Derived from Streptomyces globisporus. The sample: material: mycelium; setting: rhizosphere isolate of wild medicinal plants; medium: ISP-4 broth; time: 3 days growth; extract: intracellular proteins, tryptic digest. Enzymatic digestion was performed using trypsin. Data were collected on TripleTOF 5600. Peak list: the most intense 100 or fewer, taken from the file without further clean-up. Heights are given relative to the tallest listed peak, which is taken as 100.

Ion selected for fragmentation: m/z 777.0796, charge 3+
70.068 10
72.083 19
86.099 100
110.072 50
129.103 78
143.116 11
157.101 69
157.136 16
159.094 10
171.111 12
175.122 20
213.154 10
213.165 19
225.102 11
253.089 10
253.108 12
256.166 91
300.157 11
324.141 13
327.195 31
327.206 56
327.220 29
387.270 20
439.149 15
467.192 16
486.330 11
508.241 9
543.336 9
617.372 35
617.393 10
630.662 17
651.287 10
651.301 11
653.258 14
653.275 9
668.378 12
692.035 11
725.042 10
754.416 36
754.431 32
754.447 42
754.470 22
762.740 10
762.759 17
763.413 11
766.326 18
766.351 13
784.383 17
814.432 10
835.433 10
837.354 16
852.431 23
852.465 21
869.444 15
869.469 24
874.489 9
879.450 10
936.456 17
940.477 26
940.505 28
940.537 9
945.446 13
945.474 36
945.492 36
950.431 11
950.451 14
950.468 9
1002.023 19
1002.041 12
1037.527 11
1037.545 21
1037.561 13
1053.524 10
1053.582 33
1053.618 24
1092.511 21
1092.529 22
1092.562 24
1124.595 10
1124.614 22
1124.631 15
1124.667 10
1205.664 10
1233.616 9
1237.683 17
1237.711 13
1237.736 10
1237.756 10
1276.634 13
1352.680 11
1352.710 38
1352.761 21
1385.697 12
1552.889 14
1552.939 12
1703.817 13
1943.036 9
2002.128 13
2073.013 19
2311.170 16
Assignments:
mz,ion
86.099,immonium L/I
256.166,b2
129.103,a1
327.206,b3
110.072,immonium H
754.447,y6
945.474,y17^2
617.372,y5
1053.582,y9
940.505,y8
869.469,y7
852.431,y7-NH3
1092.529,b10
1352.761,y12
852.465,y15^2
1037.545,y19^2
175.122,y1
387.270,y3
1002.023,y18^2
72.083,immonium V
467.192,internal HDVD
1124.631,y10
1276.634,b12
1237.711,y11
692.035,y19^3
300.157,internal IGE
763.413,b7
Sequence: (carb)-IVAIGEHDVDLALADHMVVLR - 90%
Molecular formula: C102H169N29O31S
Error: -3.9 ppm
Cleavages seen: 15 of 20
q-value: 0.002
Precursor neutral mass: 2328.217 Da